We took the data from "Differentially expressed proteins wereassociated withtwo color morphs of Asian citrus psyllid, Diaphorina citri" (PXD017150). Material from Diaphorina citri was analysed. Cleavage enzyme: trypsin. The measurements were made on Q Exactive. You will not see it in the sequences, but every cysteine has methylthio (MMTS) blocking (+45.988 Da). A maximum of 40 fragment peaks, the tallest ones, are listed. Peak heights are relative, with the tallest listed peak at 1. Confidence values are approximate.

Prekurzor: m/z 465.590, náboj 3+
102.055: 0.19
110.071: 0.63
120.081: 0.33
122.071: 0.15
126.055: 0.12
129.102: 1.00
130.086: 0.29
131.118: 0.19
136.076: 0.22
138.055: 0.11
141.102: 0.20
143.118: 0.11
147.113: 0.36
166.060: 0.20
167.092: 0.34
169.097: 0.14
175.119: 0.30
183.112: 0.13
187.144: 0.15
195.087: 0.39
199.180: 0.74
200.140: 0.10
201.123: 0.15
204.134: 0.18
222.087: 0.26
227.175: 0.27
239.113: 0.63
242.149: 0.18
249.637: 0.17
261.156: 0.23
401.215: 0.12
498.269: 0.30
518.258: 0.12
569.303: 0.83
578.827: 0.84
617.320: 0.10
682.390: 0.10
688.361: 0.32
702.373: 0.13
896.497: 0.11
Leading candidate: THPAVRPVFEGGK (0.90)
Modified residues: none; Monoisotopic mass: 1393.7466 Da; Bonds covered: 4 of 12; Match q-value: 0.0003; Protein match: Electron transfer flavoprotein-ubiquinone oxidoreductase (LOC108252120, A0A3Q0IT54); Position in protein: 50-62; Taxon: Diaphorina citri; Observed mass: 1393.748 Da; Residues whose order the peaks leave open: T1-H2, P3-E10
Ions assigned: imm(E) (102.055) | imm(H) (110.071) | imm(F) (120.081) | y(1)-18 (129.102) | y(1)-17 (130.086) | y(1) (147.113) | y(2) (204.134) | b(2) (239.113) | y(3) (261.156) | y(11)(2+) (578.827)